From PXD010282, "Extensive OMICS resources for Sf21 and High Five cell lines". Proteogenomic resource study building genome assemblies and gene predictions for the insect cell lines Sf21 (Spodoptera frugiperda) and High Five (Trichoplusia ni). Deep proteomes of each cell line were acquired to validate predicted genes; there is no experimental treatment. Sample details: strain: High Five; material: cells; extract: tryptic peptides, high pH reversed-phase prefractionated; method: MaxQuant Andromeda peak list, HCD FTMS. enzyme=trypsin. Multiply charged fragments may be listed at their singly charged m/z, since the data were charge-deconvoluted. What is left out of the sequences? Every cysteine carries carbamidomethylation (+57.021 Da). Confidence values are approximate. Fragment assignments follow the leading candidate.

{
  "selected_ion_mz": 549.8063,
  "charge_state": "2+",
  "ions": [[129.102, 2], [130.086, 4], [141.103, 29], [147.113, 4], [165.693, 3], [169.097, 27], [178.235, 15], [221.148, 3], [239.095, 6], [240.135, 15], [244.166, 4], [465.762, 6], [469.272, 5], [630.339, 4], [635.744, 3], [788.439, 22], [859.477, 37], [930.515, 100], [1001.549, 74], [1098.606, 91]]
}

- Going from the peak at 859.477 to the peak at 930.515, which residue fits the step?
  The step is 71.038; alanine (A) has residue mass 71.037 and matches it.

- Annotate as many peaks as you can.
  m/z 147.113: y1 +K
m/z 469.272: y5
m/z 788.439: y7 +YR
m/z 859.477: y8 +A
m/z 930.515: y9 +A
m/z 465.762: y9^2+
m/z 1001.549: y10 +A
m/z 169.097: b2 +PA
m/z 240.135: b3 +A
m/z 630.339: b6 +AYR
m/z 129.102: y1-H2O
m/z 130.086: y1-NH3
m/z 141.103: a2
m/z 1098.606: precursor

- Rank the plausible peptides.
  PAAAYRPPGAK
Assignment confidence: 0.99
Alternatives: -